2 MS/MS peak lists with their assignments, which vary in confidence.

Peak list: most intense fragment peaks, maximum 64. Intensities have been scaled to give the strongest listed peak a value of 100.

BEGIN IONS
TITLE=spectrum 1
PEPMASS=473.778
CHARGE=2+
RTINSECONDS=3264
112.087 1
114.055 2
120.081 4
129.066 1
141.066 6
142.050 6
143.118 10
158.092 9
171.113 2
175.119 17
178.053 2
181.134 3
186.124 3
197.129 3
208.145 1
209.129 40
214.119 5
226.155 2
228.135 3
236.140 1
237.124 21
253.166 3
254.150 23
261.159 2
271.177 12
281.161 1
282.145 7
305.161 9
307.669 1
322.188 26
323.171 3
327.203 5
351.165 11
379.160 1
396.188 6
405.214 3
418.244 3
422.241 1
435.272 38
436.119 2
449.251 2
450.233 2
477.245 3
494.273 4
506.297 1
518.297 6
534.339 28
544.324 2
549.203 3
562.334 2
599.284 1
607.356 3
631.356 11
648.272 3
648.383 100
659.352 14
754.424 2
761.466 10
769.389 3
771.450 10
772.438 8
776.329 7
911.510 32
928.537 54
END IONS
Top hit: [Carbamidomethyl]-QINVIFR
Confidence in the match: more likely than not, 80%
Could also be: something else [less likely, 20%]
Fragment matches: 648.383 (y5); 435.272 (y3); 534.339 (y4); 322.188 (y2); 175.119 (y1); 271.177 (a2); 631.356 (y5-NH3); 761.466 (y6); 158.092 (a1); 305.161 (y2-NH3); 772.438 (b6); 282.145 (b2-NH3); 396.188 (b3-NH3); 214.119 (int(NV)); 327.203 (int(INV)); 120.081 (immonium F); 494.273 (b4-H2O); 418.244 (y3-NH3); 186.124 (int(NV-CO)); 228.135 (int(IN)); 607.356 (b5-H2O); 754.424 (b6-H2O); 261.159 (int(IF)); 281.161 (b2-H2O); 112.087 (immonium R-NH3)

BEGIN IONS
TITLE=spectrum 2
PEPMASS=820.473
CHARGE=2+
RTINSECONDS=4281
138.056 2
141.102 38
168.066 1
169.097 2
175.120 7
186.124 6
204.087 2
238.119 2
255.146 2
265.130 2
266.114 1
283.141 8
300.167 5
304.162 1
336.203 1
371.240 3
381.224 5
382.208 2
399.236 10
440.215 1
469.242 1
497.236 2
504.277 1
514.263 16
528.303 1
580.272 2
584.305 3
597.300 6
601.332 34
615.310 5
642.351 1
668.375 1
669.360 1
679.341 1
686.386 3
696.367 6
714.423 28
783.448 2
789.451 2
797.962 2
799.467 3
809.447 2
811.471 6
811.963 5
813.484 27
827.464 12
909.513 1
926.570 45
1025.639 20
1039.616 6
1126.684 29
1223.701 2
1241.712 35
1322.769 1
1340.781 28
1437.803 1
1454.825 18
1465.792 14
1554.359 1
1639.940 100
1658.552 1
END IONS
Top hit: [Carbamidomethyl]-KNVDTVLVLPSIER
Confidence in the match: more likely than not, 75%
Could also be: K[Carbamidomethyl]NVDTVLVLPSIER [less likely, 15%]
The peaks do not settle the modification site.
Fragment matches under the best match: 1639.940 (p); 926.570 (y8); 1241.712 (y11); 601.332 (y5); 1126.684 (y10); 714.423 (y6); 1340.781 (y12); 813.484 (y7); 1025.639 (y9); 1454.825 (y13); 514.263 (b4); 827.464 (b7); 399.236 (b3); 283.141 (b2-NH3); 175.120 (y1); 811.471 (p-H2O²⁺); 597.300 (b5-H2O); 1039.616 (b9); 696.367 (b6-H2O); 186.124 (b1); 381.224 (b3-H2O); 300.167 (b2); 615.310 (b5); 811.963 (p-NH3²⁺); 584.305 (y5-NH3); 371.240 (a3); 799.467 (a7); 809.447 (b7-H2O); 382.208 (b3-NH3); 497.236 (b4-NH3); 1223.701 (b11); 1437.803 (y13-NH3); 1322.769 (y12-H2O); 909.513 (b8-NH3); 304.162 (y2); 504.277 (y4)

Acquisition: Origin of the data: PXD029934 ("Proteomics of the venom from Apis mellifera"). The sample is from Apis mellifera. Recorded for this sample: material: crude venom. Cleaved with trypsin. Data were collected on Q Exactive HF-X.